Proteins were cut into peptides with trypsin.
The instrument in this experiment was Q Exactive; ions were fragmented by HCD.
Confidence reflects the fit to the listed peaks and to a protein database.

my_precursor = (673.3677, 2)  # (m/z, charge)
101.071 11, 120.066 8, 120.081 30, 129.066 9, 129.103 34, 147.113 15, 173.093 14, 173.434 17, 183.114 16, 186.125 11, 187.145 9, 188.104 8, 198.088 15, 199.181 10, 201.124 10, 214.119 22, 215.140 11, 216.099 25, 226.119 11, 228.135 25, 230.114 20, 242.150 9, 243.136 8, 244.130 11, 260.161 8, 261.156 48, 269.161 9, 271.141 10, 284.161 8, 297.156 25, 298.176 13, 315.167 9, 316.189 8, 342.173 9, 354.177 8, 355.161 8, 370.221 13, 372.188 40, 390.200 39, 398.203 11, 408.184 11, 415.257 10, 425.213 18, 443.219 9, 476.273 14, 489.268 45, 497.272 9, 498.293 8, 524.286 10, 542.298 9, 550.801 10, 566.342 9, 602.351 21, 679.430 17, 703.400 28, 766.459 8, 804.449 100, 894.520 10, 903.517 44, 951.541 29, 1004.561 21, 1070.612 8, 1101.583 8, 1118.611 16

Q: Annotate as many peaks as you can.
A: 101.071 = Q immonium, 120.066 = y1, 120.081 = F immonium, 173.093 = y2-H2O, 186.125 = a2, 214.119 = b2, 230.114 = y3-H2O, 370.221 = b3, 476.273 = b9^2+, 566.342 = b5, 679.430 = b6, 766.459 = b7, 894.520 = b8, 951.541 = b9

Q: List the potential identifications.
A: NVRPVLSQGFGAT
Confidence in the match: 99%
Other candidates: none close

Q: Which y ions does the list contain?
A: y1.